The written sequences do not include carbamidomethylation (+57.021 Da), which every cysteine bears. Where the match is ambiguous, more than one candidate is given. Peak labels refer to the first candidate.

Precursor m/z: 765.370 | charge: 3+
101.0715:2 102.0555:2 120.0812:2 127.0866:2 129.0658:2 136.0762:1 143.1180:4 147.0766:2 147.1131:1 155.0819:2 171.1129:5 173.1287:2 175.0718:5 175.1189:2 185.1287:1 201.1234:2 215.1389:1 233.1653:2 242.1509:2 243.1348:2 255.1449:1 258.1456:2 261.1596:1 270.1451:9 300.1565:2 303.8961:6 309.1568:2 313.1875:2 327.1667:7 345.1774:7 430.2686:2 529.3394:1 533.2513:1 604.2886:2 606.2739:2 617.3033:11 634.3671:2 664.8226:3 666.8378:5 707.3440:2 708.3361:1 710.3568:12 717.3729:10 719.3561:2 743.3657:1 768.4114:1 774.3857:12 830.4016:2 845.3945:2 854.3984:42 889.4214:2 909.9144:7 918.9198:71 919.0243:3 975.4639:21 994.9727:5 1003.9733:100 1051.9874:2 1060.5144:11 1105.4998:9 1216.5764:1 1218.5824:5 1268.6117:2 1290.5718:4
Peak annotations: 101.07 (imm. Q), 102.06 (imm. E), 143.12 (int(IG-CO)), 147.08 (a2), 171.11 (int(IG)), 173.13 (int(SI-CO)), 175.07 (b2), 175.12 (y1), 185.13 (int(LA)), 201.12 (int(SI)), 215.14 (int(LE-CO)), 243.13 (int(LE)), 255.14 (y2-NH3), 258.15 (int(SIG)), 270.15 (b3-H2O), 300.16 (int(GLE)), 327.17 (b4-H2O), 345.18 (b4), 533.25 (y4), 604.29 (y5), 617.30 (y11²⁺), 666.84 (y12²⁺), 707.34 (y19³⁺), 710.36 (y13²⁺), 717.37 (y6), 774.39 (y14²⁺), 845.39 (y15-H2O²⁺), 854.40 (y15²⁺), 889.42 (y8), 909.91 (y16-H2O²⁺), 918.92 (y16²⁺), 975.46 (y17²⁺), 994.97 (y18-H2O²⁺), 1003.97 (y18²⁺), 1051.99 (b20-NH3²⁺), 1060.51 (y19²⁺), 1216.58 (y11-NH3)
Putative IDs:
1. SSIGLECQSVTSRGDLATCPR [0.99]
Theoretical neutral mass: 2293.0791 Da
Taxon: Homo sapiens

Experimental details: This one is from Homo sapiens. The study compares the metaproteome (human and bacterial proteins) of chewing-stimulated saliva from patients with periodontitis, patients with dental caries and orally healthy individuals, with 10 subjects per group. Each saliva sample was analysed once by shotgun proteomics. Sample conditions: material: stimulated saliva; extract: LysC and trypsin digest; method: nano-LC C18 reversed phase, Q Exactive HF, top12 DDA HCD. Fragmentation was done with HCD.